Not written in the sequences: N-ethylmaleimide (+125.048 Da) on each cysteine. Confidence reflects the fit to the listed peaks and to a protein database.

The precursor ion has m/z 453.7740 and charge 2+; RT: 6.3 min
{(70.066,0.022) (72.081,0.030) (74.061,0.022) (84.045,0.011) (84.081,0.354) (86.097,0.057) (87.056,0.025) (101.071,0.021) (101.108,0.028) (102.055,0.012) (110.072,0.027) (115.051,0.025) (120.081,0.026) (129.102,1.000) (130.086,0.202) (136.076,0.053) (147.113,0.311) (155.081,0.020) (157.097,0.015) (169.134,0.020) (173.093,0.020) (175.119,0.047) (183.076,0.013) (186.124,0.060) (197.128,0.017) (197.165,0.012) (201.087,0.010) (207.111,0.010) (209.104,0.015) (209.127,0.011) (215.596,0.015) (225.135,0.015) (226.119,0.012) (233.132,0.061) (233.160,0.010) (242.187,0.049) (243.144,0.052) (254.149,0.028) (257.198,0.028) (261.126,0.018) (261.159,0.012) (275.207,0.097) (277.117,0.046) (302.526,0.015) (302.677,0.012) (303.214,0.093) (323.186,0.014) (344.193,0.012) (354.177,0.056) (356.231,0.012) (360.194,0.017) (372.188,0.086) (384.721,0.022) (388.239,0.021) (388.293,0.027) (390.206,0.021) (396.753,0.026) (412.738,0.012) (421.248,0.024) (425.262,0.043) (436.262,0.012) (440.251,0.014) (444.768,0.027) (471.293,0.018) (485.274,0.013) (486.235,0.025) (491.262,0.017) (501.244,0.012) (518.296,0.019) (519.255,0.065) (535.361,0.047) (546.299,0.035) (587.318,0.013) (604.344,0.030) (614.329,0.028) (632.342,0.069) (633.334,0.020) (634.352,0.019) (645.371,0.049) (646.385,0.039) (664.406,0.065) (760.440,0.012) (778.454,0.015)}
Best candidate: GGKEFLKK
Certainty: confident
Modified residues: none | Error: -0.0 ppm | Explained intensity: 72% | Bonds covered: 7 of 7 | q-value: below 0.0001 | From protein: Carnitine O-palmitoyltransferase 2, mitochondrial (Cpt2, P18886) | Location: 451-458 | Species: Rattus norvegicus | Precursor neutral mass: 905.533 Da | Residues whose order the peaks leave open: none
What each peak is: {"84.05": "imm E-H2O", "84.08": "imm K-NH3", "86.10": "imm L/I", "87.06": "a_2", "101.11": "imm K", "102.06": "imm E", "115.05": "b_2", "120.08": "imm F", "129.10": "y_1-H2O", "130.09": "y_1-NH3", "147.11": "y_1", "225.14": "b_3-H2O", "226.12": "b_3-NH3", "243.14": "b_3", "257.20": "y_2-H2O", "275.21": "y_2", "344.19": "a_4", "354.18": "b_4-H2O", "372.19": "b_4", "388.24": "y_6-NH3++", "388.29": "y_3", "396.75": "y_6++", "425.26": "y_7++", "444.77": "precursor-H2O++", "491.26": "a_5", "501.24": "b_5-H2O", "518.30": "int(KEFL)", "519.26": "b_5", "535.36": "y_4", "604.34": "a_6", "614.33": "b_6-H2O", "632.34": "b_6", "646.39": "y_5-H2O", "664.41": "y_5", "760.44": "b_7"}

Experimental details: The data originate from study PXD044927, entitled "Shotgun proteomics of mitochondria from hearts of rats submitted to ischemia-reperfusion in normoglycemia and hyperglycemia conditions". The sample derives from Rattus norvegicus. Study of how hyperglycemia affects heart sensitivity to ischemia-reperfusion. Isolated rat hearts were perfused ex vivo with normoglycemic or hyperglycemic Krebs-Henseleit buffer and submitted to ischemia-reperfusion, and cardiac mitochondria were analysed by label-free shotgun proteomics. Sample conditions: material: cardiac mitochondria; treatment: ex vivo ischemia-reperfusion; medium: hyperglycemic Krebs-Henseleit buffer. Peptides were generated by digestion with trypsin. The instrument used was Q Exactive HF.